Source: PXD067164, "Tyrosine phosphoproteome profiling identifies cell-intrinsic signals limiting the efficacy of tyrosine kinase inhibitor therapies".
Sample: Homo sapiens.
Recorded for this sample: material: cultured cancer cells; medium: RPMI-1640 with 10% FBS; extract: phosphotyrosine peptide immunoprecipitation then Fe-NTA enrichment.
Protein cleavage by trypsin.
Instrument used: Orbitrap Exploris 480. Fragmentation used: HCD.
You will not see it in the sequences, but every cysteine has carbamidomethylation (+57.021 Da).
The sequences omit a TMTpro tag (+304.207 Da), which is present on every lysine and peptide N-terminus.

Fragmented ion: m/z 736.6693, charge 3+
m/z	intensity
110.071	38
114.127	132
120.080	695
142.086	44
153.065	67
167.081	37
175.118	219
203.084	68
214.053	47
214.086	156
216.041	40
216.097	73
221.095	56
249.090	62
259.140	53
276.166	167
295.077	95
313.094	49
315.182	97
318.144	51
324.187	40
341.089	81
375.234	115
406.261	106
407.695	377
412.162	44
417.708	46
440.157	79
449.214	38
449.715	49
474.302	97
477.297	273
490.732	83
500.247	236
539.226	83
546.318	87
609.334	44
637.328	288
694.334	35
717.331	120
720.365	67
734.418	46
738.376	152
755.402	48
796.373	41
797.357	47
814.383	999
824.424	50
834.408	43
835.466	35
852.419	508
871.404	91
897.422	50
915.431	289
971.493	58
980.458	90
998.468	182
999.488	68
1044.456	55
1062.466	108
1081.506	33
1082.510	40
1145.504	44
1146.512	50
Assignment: TACTNFM(+15.99)M(+15.99)TPY(+79.97)VVTR
ID confidence: 0.99
Next best: nothing close
Calculated mass: 2206.9787 Da
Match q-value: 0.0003
Source protein: Mitogen-activated protein kinase 9 (MAPK9, P45984)
Taxon: Homo sapiens
Annotated peaks: 814.383 y(6); 120.080 Imm-F; 852.419 b(5); 407.695 y(6)++; 915.431 y(7); 637.328 b(3); 477.297 b(2); 175.118 y(1); 998.468 y(8)-CH4SO; 276.166 y(2); 738.376 b(4); 717.331 y(5); 375.234 y(3); 1062.466 y(8); 406.261 b(1); 474.302 y(4); 295.077 int(M(+15.99)M(+15.99)); 539.226 int(PY(+79.97)VV); 341.089 int(PY(+79.97)); 440.157 int(PY(+79.97)V); 216.097 int(TN); 999.488 b(6); 720.365 b(4)-H2O; 249.090 int(M(+15.99)T); 971.493 a(6); 221.095 int(M(+15.99)T-CO); 1044.456 y(8)-H2O; 259.140 y(2)-NH3; 1146.512 b(7); 897.422 y(7)-H2O; 824.424 a(5); 313.094 int(PY(+79.97)-CO); 797.357 y(6)-NH3; 609.334 a(3); 1145.504 y(9)-CH4SO; 834.408 b(5)-H2O; 796.373 y(6)-H2O; 216.041 Imm-Y(ph); 449.214 y(7)-H2O++